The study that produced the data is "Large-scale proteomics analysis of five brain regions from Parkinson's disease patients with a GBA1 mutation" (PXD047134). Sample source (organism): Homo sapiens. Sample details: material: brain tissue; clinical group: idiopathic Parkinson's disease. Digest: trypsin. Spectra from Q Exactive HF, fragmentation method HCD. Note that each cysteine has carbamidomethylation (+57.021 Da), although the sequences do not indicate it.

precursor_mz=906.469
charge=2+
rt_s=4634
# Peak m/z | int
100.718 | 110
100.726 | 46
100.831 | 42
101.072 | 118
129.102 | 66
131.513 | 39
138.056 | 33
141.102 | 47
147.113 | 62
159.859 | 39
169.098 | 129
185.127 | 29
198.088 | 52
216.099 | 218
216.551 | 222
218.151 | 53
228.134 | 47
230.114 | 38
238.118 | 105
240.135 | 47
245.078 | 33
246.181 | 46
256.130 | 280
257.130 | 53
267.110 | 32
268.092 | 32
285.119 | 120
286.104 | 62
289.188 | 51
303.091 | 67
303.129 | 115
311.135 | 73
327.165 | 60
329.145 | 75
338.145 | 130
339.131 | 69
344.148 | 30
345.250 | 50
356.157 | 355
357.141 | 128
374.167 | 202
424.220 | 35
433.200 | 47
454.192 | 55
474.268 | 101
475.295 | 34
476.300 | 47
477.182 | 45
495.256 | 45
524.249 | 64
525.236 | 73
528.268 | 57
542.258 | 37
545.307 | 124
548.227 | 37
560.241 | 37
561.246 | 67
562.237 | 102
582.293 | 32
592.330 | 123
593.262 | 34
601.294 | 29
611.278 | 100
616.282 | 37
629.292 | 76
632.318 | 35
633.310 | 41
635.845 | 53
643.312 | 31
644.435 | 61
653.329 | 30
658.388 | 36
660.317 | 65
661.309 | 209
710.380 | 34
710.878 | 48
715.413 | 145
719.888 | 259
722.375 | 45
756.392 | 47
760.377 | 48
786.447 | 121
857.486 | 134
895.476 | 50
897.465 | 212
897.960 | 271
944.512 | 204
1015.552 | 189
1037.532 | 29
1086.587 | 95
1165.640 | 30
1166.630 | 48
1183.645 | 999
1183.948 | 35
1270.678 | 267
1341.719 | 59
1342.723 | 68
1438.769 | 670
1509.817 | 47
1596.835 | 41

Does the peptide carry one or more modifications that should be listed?
Nope.

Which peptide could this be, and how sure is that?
{"QSSAPASPAASAAGLAGQAAK": "99%"}

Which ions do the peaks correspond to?
1183.645 -> y14, 1438.769 -> y17, 356.157 -> b4-H2O, 256.130 -> internal SAP, 897.960 -> p-NH3++, 1270.678 -> y15, 719.888 -> y17++, 216.099 -> b2, 897.465 -> p-H2O++, 944.512 -> y11, 374.167 -> b4, 1015.552 -> y12, 715.413 -> y8, 857.486 -> y10, 169.098 -> internal AP, 357.141 -> b4-NH3, 545.307 -> y6, 592.330 -> y14++, 786.447 -> y9, 285.119 -> b3-H2O, 101.072 -> a1, 303.129 -> b3, 238.118 -> internal SAP-H2O, 474.268 -> y5, 611.278 -> b7-H2O, 1086.587 -> y13, 629.292 -> b7, 525.236 -> b6-NH3, 1342.723 -> y16 M+1, 129.102 -> y1-H2O, 524.249 -> b6-H2O, 147.113 -> y1, 286.104 -> b3-NH3, 327.165 -> internal SAPA, 1341.719 -> y16, 454.192 -> b5-NH3, 218.151 -> y2, 635.845 -> y15++, 198.088 -> b2-H2O, 289.188 -> y3, 710.878 -> y17-H2O++, 1166.630 -> y14-NH3, 240.135 -> internal APA, 141.102 -> internal AP-CO, 1509.817 -> y18, 495.256 -> internal PASPAA, 1596.835 -> y19, 230.114 -> internal AAS, 542.258 -> b6, 658.388 -> y7, 424.220 -> internal PASPA, 1165.640 -> y14-H2O, 601.294 -> a7, 185.127 -> internal LA

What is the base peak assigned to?
Peak at m/z 1183.645, assigned y14: the last 14 residues (PAASAAGLAGQAAK), charge 1+.